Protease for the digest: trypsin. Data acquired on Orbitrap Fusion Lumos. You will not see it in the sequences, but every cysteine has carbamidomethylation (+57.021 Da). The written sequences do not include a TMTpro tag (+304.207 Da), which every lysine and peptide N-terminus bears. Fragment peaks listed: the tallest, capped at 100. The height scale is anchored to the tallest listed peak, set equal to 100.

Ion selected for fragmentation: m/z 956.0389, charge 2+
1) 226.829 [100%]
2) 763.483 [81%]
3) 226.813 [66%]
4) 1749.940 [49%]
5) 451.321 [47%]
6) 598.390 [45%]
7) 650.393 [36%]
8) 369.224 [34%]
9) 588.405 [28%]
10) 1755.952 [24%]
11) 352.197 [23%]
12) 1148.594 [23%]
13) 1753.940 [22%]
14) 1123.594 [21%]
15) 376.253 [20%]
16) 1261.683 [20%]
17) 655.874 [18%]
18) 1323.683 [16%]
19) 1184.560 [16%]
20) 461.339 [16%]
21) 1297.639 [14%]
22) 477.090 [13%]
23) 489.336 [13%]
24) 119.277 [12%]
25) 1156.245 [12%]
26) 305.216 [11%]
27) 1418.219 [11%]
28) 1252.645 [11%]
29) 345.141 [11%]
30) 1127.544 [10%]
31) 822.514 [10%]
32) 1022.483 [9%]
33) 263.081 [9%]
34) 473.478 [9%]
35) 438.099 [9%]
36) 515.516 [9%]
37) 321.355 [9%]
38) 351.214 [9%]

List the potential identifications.
ALVAENMDLPAIPPR - 99%

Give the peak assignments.
- 305.22: cleaved tag
- 351.21: y3-H2O
- 352.20: y3-NH3
- 369.22: y3
- 376.25: b1
- 461.34: a2
- 489.34: b2
- 588.41: b3
- 650.39: y6
- 763.48: y7
- 1123.59: y10
- 1148.59: b8
- 1252.65: y11
- 1261.68: b9
- 1323.68: y12

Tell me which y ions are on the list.
y3, y6, y7, y10, y11 and y12.